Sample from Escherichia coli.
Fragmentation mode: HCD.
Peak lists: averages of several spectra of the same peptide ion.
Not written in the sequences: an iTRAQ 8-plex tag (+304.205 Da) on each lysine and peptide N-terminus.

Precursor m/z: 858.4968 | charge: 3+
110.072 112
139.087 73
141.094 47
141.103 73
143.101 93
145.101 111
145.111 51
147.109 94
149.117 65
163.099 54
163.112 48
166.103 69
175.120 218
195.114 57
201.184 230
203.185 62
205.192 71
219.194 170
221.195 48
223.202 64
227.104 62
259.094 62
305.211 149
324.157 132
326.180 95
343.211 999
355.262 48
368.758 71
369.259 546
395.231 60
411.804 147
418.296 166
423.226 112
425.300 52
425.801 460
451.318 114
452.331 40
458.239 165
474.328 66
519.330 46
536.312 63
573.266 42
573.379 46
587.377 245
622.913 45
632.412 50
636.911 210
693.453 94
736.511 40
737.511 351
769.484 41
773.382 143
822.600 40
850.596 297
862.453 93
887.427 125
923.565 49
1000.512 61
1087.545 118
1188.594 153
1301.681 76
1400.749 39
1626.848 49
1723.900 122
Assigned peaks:
- y_1, 175.120
- y_3, 343.211
- y_4, 458.239
- y_5, 573.266
- y_7, 773.382
- y_8, 887.427
- y_9, 1000.512
- y_10, 1087.545
- y_11, 1188.594
- y_12, 1301.681
- y_13, 1400.749
- y_15, 1626.848
- y_16, 1723.900
- y_16^2, 862.453
- b_1, 737.511
- b_1^2, 369.259
- b_2, 850.596
- b_2^2, 425.801
- b_3^2, 474.328
- b_5^2, 587.377
- b_6^2, 636.911
- b_7^2, 693.453
- y_3-NH3, 326.180
- a_2, 822.600
- PP internal, 195.114
- PE internal, 227.104
- PPE internal, 324.157
- PPEV internal, 423.226
- PPEVL internal, 536.312
- whole tag, 305.211
Best candidate: KIPPEVLTSLNSIDDPAR (99%)
Formula: C100[13C]14H193N29[15N]2O35
Calculated monoisotopic mass: 2572.4686 Da
Share of listed intensity explained: 67%
Bonds covered: 14 of 17
Protein: Lon protease (lon, P0A9M0)
Protein positions: 147-164
Organism: Escherichia coli